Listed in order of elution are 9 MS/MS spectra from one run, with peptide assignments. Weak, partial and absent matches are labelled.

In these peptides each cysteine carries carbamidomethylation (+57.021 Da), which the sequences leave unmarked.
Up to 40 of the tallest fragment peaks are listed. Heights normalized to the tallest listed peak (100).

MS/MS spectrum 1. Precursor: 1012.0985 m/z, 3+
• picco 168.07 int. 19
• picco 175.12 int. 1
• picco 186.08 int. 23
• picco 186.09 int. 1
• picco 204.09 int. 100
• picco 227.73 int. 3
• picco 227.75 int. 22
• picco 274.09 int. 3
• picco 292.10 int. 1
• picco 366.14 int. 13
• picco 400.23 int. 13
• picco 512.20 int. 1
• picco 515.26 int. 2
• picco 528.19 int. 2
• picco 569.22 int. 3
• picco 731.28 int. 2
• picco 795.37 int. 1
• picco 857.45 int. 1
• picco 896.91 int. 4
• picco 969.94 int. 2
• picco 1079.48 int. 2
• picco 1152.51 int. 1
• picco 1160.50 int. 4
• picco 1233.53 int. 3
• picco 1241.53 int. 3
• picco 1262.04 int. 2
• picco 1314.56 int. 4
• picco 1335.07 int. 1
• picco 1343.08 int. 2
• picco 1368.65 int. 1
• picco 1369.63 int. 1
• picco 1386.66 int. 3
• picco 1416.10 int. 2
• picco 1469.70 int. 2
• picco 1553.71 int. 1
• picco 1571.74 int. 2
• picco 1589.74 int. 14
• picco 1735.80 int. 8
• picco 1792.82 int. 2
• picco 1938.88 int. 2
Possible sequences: {"EQSNATQLDGPAR with an N-glycan of about 1648 Da, composition not settled": "good"}
Peak annotations: 168.07: oxonium HexNAc-2H2O, 175.12: y1, 186.08: oxonium HexNAc-H2O, 186.09: NA internal, 204.09: oxonium HexNAc, 366.14: oxonium HexHexNAc, 400.23: y4, 512.20: oxonium HexHexNAcFuc, 515.26: y5, 528.19: oxonium Hex2HexNAc, 795.37: Y1++, 857.45: y8, 896.91: Y2++, 969.94: Y2+Fuc++, 1386.66: Y0, 1589.74: Y1, 1735.80: Y1+Fuc, 1792.82: Y2, 1938.88: Y2+Fuc

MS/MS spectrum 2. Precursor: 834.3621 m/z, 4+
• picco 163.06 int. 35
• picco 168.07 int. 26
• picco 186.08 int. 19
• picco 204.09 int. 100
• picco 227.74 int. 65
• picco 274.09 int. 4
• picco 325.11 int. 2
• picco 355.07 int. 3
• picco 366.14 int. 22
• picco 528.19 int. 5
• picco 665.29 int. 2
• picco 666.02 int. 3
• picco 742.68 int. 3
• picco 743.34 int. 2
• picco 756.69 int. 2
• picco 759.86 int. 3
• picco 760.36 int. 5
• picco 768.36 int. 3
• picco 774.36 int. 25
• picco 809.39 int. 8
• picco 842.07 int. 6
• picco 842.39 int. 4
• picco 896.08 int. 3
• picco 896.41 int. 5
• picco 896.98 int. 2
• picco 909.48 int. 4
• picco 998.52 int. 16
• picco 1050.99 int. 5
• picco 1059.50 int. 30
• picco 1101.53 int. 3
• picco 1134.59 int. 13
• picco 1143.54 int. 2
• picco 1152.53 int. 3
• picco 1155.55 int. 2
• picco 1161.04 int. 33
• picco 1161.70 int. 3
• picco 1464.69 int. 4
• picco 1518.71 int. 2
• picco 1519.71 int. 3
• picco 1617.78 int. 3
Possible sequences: {"N(+1216.42)GTEVVSCHPQGSTAGVVYR": "good"}
Peak annotations: 168.07: oxonium HexNAc-2H2O, 186.08: oxonium HexNAc-H2O, 204.09: oxonium HexNAc, 366.14: oxonium HexHexNAc, 528.19: oxonium Hex2HexNAc, 759.86: y14++, 760.36: y14++ 13C, 774.36: Y1+++, 809.39: y15++, 896.08: Y3+++, 896.41: Y3+++ 13C, 909.48: y9, 1059.50: Y0++, 1134.59: y11, 1161.04: Y1++, 1518.71: y14, 1519.71: y14 13C, 1617.78: y15

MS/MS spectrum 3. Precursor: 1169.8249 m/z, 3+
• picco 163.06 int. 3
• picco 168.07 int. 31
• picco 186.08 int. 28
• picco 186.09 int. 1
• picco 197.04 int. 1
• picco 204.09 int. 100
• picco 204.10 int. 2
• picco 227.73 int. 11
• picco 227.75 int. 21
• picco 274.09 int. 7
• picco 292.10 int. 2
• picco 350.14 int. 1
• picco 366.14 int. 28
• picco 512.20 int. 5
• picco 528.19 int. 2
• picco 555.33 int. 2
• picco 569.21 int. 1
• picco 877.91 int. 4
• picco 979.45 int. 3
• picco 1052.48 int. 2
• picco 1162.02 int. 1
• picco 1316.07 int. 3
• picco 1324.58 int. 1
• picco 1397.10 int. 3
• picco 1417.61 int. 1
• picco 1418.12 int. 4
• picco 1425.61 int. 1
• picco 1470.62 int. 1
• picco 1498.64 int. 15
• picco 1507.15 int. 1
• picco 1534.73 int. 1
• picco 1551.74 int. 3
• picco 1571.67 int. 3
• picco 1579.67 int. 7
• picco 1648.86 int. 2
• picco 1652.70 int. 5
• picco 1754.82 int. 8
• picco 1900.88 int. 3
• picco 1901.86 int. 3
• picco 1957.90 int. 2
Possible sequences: not identified

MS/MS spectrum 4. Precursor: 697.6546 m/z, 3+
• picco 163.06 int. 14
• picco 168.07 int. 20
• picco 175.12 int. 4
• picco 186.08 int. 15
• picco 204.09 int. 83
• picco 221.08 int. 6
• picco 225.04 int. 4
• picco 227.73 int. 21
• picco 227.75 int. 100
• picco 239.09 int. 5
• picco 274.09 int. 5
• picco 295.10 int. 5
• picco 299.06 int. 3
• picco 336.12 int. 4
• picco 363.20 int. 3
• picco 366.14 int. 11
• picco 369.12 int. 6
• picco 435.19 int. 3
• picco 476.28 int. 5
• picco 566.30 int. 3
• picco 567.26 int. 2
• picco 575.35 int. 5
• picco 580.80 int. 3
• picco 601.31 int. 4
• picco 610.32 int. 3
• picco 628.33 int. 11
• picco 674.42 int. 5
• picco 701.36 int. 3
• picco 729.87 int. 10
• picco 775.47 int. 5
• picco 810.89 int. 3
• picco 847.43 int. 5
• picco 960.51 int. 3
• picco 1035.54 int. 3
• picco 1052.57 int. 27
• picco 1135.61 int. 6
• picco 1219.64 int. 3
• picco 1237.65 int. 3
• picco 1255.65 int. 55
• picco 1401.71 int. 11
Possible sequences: {"N(+1038.38)YTVVLSTR": "good"}
Peak annotations: 168.07: oxonium HexNAc-2H2O, 175.12: y1, 186.08: oxonium HexNAc-H2O, 204.09: oxonium HexNAc, 363.20: y3, 366.14: oxonium HexHexNAc, 476.28: y4, 575.35: y5, 628.33: Y1++, 674.42: y6, 701.36: Y1+Fuc++, 729.87: Y2++, 775.47: y7, 810.89: Y3++, 1052.57: Y0, 1255.65: Y1, 1401.71: Y1+Fuc

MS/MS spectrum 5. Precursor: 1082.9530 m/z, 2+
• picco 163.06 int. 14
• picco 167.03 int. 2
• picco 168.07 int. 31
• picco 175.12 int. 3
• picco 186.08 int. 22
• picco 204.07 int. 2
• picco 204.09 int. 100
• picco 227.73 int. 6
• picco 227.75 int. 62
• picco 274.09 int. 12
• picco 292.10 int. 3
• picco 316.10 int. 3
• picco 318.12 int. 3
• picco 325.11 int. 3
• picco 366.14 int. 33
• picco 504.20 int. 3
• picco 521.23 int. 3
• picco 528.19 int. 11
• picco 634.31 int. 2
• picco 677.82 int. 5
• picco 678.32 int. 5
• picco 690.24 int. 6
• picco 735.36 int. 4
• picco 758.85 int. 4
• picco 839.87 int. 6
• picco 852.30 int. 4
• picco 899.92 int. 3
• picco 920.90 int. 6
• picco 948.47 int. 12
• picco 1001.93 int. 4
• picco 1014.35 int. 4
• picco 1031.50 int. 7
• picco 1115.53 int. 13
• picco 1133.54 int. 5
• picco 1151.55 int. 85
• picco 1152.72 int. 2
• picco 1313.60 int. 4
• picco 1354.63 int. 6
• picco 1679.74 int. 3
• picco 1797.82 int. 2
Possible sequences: {"NVTLWCR, glycosylated (about 1216 Da of glycan, composition uncertain)": "good"}
Peak annotations: 168.07: oxonium HexNAc-2H2O, 175.12: y1, 186.08: oxonium HexNAc-H2O, 204.09: oxonium HexNAc, 318.12: y2-NH3, 366.14: oxonium HexHexNAc, 504.20: y3-NH3, 521.23: y3, 528.19: oxonium Hex2HexNAc, 634.31: y4, 677.82: Y2++, 678.32: Y2++ 13C, 735.36: y5, 758.85: Y3++, 839.87: Y4++, 920.90: Y5++, 948.47: Y0, 1151.55: Y1, 1354.63: Y2

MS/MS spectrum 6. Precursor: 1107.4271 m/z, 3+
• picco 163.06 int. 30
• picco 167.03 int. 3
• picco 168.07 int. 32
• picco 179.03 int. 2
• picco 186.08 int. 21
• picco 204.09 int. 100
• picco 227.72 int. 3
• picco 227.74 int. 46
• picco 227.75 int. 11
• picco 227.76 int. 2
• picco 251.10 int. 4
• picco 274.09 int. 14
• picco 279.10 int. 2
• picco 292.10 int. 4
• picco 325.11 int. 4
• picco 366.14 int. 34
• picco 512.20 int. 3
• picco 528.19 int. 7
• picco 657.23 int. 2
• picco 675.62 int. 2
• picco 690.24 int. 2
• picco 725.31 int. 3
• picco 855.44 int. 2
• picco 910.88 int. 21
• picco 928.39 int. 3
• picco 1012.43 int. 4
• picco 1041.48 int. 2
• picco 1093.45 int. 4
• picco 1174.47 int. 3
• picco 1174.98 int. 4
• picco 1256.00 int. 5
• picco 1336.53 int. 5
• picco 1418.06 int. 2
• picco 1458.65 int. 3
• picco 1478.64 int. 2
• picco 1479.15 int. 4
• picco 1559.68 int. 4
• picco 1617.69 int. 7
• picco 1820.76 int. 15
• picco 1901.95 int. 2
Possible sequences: unknown

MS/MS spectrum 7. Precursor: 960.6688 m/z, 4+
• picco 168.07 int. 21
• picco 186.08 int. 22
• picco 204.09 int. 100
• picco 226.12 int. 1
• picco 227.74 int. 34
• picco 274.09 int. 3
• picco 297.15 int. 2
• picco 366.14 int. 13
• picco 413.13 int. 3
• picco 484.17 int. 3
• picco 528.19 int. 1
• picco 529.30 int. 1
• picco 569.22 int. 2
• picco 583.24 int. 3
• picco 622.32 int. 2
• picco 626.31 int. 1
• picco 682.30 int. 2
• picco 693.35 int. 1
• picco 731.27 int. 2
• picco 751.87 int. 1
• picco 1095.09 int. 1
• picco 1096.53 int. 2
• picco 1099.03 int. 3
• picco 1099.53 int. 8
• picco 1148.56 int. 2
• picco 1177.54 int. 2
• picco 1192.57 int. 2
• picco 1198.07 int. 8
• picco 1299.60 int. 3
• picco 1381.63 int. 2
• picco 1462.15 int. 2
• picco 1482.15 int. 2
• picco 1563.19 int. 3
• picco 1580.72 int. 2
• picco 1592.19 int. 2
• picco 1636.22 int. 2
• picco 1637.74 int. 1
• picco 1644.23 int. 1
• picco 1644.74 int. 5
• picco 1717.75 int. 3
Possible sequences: {"TPAGDLAFNQCPLNATGTTSR with an N-glycan of composition HexNAc5Hex3Fuc1 (+1647.613 Da) (unlocalised)": "good"}
Peak annotations: 168.07: oxonium HexNAc-2H2O, 186.08: oxonium HexNAc-H2O, 204.09: oxonium HexNAc, 226.12: PAG internal, 366.14: oxonium HexHexNAc, 528.19: oxonium Hex2HexNAc, 622.32: y6, 626.31: b7, 693.35: y7, 1096.53: Y0++, 1198.07: Y1++, 1299.60: Y2++, 1637.74: y15

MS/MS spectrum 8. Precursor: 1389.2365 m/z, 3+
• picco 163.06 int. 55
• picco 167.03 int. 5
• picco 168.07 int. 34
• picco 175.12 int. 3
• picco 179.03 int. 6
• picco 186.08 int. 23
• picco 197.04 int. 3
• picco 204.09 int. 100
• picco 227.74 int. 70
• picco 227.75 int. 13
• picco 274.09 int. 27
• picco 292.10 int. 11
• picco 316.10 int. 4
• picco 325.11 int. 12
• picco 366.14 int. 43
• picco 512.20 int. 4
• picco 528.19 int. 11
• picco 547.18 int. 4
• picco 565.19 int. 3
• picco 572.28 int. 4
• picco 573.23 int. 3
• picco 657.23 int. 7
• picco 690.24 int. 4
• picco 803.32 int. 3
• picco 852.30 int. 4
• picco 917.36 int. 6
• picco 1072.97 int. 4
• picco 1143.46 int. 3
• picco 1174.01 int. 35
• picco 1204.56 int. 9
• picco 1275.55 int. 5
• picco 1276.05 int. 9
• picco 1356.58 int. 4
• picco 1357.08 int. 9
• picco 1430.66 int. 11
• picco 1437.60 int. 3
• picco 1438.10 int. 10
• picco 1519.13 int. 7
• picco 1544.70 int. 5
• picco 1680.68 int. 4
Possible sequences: {"AAEDWTENPEPFNASFYR, glycosylated (about 2020 Da of glycan, composition uncertain), taking the precursor as the M+2 isotope peak": "good"}
Peak annotations: 168.07: oxonium HexNAc-2H2O, 175.12: y1, 186.08: oxonium HexNAc-H2O, 204.09: oxonium HexNAc, 366.14: oxonium HexHexNAc, 512.20: oxonium HexHexNAcFuc, 528.19: oxonium Hex2HexNAc, 572.28: y4, 573.23: b5, 803.32: b7, 917.36: b8, 1143.46: b10, 1174.01: Y1++, 1275.55: Y2++, 1276.05: Y2++ 13C, 1356.58: Y3++, 1357.08: Y3++ 13C, 1437.60: Y4++, 1438.10: Y4++ 13C

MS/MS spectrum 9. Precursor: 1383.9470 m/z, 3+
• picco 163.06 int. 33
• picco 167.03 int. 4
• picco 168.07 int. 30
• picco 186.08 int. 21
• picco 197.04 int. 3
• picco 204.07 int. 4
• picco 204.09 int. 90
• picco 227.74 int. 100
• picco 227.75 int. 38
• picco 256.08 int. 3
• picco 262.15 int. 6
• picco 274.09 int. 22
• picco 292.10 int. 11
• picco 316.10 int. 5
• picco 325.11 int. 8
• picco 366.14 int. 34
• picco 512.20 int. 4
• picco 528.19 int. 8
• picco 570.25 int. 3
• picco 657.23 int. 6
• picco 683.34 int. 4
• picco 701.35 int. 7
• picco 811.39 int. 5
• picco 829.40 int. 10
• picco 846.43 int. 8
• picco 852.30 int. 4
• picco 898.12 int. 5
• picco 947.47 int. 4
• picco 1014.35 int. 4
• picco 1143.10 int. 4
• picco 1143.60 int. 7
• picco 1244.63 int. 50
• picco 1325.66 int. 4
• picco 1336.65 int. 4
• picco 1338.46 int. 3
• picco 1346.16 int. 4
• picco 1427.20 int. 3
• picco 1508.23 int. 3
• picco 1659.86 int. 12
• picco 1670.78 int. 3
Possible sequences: no peptide assigned

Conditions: The protein sample was treated with trypsin for digestion. Fragmentation method: HCD.